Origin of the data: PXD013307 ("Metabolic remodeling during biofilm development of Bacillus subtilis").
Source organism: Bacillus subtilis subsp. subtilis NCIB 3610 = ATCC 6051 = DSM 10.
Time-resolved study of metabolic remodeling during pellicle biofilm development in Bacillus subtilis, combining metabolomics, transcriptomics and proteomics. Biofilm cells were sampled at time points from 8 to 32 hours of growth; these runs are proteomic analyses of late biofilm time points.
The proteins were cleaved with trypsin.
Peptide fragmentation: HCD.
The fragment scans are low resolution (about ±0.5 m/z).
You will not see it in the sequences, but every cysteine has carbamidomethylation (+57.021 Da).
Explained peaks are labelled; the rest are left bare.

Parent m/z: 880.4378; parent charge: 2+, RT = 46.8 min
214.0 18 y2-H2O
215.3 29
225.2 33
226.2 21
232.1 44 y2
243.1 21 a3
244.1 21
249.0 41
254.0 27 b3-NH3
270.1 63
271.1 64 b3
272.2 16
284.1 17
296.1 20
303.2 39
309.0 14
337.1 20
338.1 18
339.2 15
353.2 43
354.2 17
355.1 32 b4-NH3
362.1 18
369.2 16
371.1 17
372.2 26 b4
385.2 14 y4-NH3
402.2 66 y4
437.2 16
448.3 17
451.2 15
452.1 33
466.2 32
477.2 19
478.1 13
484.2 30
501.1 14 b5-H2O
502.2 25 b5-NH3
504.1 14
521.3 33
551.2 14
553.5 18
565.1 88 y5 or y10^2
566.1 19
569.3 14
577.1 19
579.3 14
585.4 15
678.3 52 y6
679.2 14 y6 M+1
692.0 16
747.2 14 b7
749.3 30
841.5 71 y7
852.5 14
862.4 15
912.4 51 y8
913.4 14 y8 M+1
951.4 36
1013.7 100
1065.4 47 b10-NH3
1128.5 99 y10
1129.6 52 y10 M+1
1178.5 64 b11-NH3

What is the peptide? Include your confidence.
NGVTM(ox)LDTAYIYGIGR
Confidence: 0.99

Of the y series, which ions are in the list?
y2, y4, y6, y7, y8 and y10.

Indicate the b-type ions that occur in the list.
b3, b4 and b7.

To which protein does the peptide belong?
Aldo-keto reductase IolS (iolS, P46336), residues 47 to 62.

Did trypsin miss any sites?
Zero.